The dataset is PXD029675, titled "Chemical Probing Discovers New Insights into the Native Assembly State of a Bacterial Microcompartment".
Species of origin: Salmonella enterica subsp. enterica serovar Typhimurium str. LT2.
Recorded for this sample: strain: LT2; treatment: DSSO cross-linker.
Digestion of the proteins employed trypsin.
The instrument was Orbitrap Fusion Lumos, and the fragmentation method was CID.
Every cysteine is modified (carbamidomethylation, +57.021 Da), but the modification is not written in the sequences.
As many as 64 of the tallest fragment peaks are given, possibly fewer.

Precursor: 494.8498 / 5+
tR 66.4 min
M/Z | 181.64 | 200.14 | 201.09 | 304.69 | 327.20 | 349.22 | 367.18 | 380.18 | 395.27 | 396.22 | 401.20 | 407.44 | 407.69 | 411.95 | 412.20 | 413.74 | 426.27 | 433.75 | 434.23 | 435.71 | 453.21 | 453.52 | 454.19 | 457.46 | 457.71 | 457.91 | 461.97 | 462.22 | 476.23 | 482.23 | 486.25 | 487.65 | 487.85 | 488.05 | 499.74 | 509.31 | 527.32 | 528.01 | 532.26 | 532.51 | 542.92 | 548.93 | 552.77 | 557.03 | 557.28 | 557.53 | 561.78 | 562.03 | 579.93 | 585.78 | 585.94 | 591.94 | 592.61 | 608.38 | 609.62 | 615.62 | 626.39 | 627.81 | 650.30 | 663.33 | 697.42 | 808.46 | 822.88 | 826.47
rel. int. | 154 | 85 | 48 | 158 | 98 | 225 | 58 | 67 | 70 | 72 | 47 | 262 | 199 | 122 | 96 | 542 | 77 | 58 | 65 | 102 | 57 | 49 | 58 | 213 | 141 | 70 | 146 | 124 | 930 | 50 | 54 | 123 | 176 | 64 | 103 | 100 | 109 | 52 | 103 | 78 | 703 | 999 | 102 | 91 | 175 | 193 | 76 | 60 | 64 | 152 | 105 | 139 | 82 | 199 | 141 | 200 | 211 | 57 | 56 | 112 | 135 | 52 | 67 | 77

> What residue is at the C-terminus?
Arginine [R].

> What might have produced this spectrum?
NLVVTVAEPTFEATQQMMAHPR
Assignment confidence: 99%

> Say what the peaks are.
| m/z | ion |
|---|---|
| 200.14 | a2 |
| 327.20 | b3 |
| 367.18 | y9^3+ |
| 401.20 | int. TVAE |
| 426.27 | b4 |
| 435.71 | y7^2+ |
| 499.74 | y8^2+ |
| 509.31 | b5-H2O |
| 527.32 | b5 |
| 548.93 | y14^3+ |
| 585.78 | y10^2+ |
| 591.94 | y15^3+ |
| 608.38 | b6-H2O |
| 615.62 | y16^3+ |
| 626.39 | b6 |
| 650.30 | y11^2+ |
| 697.42 | b7 |
| 808.46 | b8-H2O |
| 822.88 | y14^2+ |
| 826.47 | b8 |